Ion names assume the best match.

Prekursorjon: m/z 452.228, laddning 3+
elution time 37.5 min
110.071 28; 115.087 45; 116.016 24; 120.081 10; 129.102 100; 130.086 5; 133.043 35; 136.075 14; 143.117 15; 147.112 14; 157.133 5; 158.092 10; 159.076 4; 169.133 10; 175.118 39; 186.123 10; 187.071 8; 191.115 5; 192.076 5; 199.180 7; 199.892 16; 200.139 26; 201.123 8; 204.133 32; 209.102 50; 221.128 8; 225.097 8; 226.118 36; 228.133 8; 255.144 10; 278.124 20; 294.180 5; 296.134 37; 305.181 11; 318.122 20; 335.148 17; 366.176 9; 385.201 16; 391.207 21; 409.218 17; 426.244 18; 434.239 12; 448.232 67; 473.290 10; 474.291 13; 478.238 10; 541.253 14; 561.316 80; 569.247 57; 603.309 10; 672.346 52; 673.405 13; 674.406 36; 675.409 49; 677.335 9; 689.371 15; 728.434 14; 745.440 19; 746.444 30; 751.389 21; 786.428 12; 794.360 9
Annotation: 561.32 is y4, 448.23 is y3, 569.25 is b5, 672.35 is y5-NH3, 209.10 is b2, 175.12 is y1, 296.13 is b3, 226.12 is int. PQ, 133.04 is imm C(cam), 110.07 is imm H, 391.21 is b4-H2O, 278.12 is b3-H2O, 318.12 is y2-NH3, 335.15 is y2, 409.22 is b4, 385.20 is y6-NH3++, 689.37 is y5, 541.25 is a5, 786.43 is y6, 158.09 is y1-NH3, 794.36 is b7, 225.10 is int. HS, 201.12 is int. SL
Possible identities:
1. AHSLC(cam)PQLLC(cam)R | 0.99
Calculated mass: 1353.6646 Da
Share of listed intensity explained: 50%
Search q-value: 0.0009
Protein: Apolipoprotein C-IV (APOC4, Q3SYR5)
Protein positions: 112-122
Species: Bos taurus
Neutral mass: 1353.662 Da

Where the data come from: The sample under study is from Bos taurus. Sample conditions: strain: TBL20 (BL20 infected with Theileria annulata Hissar); material: extracellular vesicles from culture supernatant; treatment: Theileria annulata infection; time: 12 hours conditioning; medium: RPMI with 20% EV-depleted fetal calf serum; extract: ultracentrifugation EV pellet, tryptic digest. The enzyme used for digestion was trypsin. Which instrument? Q Exactive.